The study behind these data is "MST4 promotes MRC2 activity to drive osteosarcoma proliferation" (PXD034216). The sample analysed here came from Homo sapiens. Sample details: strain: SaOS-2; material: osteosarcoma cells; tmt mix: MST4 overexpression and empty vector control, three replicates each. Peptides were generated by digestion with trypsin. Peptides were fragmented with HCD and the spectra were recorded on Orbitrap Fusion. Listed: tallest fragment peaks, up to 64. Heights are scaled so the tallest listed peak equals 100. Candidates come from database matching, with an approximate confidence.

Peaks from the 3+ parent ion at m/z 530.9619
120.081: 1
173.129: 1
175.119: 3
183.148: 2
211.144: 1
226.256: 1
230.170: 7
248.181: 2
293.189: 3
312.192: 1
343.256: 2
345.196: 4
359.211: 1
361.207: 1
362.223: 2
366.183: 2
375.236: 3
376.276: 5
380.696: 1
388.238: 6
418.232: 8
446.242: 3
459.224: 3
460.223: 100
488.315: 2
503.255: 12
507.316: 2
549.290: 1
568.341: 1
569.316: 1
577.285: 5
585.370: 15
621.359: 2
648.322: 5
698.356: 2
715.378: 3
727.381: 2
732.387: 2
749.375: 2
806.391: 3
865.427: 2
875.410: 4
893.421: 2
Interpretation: (tmt)-ESMATGSIPITVR (0.99)
Modified residues: a TMT 6/10/11-plex tag on the N-terminus | Formula: C65[13C]4H120N17[15N]O22S | Calculated mass: 1589.8650 Da | Precursor error: -0.7 ppm | Explained intensity: 28% | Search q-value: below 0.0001 | From protein: DNA replication licensing factor MCM2 (MCM2, P49736) | Taxon: Homo sapiens | Observed mass: 1589.864 Da
Peak annotations:
* 175.119 = y(1)
* 230.170 = tag ion
* 293.189 = y(5)^2+
* 312.192 = internal PIT
* 359.211 = b(1)
* 375.236 = y(3)
* 446.242 = b(2)
* 488.315 = y(4)
* 549.290 = a(3)
* 568.341 = y(5)-NH3
* 577.285 = b(3)
* 585.370 = y(5)
* 648.322 = b(4)
* 749.375 = b(5)
* 806.391 = b(6)
* 865.427 = a(7)
* 875.410 = b(7)-H2O
* 893.421 = b(7)